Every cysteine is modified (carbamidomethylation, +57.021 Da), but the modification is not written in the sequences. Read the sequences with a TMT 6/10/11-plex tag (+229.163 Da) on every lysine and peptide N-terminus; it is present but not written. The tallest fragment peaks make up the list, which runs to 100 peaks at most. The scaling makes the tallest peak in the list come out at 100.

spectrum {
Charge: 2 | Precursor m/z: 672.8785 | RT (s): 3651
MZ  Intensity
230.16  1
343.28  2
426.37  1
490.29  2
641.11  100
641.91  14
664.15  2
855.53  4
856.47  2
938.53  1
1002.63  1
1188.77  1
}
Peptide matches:
1) LM[Oxidation]PGGVSSPVR (tentative)
Assigned peaks:
343.28: b1
490.29: b2
664.15: p-H2O++
855.53: y9
856.47: y9 13C

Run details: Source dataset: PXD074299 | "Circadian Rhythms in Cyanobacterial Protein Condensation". Sample source (organism): Synechococcus elongatus PCC 7942 = FACHB-805. Sample conditions: strain: PCC 7942; time: dusk; extract: insoluble pellet fraction. Digestion protease: trypsin. The peptide ions were fragmented by CID; the mass spectrometer was Orbitrap Fusion Lumos. Expect fragment mass errors of up to 0.5 m/z.